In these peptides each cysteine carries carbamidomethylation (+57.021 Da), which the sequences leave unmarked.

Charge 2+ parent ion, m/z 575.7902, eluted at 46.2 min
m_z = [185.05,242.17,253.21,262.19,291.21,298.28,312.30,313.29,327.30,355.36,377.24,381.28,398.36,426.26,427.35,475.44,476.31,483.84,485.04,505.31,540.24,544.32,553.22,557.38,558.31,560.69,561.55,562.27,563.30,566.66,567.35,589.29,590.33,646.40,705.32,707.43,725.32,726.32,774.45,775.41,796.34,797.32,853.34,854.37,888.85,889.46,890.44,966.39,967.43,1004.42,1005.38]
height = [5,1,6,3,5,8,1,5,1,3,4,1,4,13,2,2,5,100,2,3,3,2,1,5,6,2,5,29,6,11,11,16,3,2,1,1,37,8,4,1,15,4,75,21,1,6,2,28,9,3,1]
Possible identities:
#1 ALIGAYGQDDK | 99%
Theoretical neutral mass: 1149.5666 Da; Error: -0.7 ppm; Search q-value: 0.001; Species: Borreliella burgdorferi; Observed mass: 1149.566 Da; Residues the ladder does not order: none
Peak labels: b2 185.05; y2 262.19; b3 298.28; b4 355.36; y3 377.24; a5 398.36; b5 426.26; b5 13C 427.35; y9++ 483.84; y4 505.31; y10++ 540.24; y5-H2O 544.32; y5 562.27; y5 13C 563.30; parent-H2O++ 566.66; b6 589.29; b6 13C 590.33; b7 646.40; y6 725.32; y6 13C 726.32; b8 774.45; b8 13C 775.41; y7 796.34; y7 13C 797.32; y8 853.34; y8 13C 854.37; b9 889.46; b9 13C 890.44; y9 966.39; y9 13C 967.43; b10 1004.42; b10 13C 1005.38

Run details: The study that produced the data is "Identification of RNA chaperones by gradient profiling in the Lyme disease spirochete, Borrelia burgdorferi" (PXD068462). Origin (species): Borreliella burgdorferi. Gradient profiling of Borrelia burgdorferi lysate on a glycerol gradient to find RNA-binding proteins that co-sediment with small RNAs and nascent mRNAs. Proteins in each gradient fraction of one lysate were identified by label-free LC-MS/MS; candidate proteins were then tested for RNA chaperone activity in vitro. Cell lysate separated on 10-40% glycerol gradient into 20 fractions; filter-aided SDS/urea digestion with trypsin, C18 desalting; nanoAcquity BEH C18 nanoLC, LTQ Orbitrap Velos, top-10 data-dependent CID, label-free. The sample: run type: fraction series; strain: B31-5A4; material: cell lysate; medium: BSK-II medium; extract: glycerol gradient 10-40% fraction; fraction: fraction 7. Digestion enzyme: trypsin. The fragmentation method was CID, and the measurements were made on LTQ Orbitrap Velos. Fragments were measured at unit resolution, so match them within 0.5 m/z.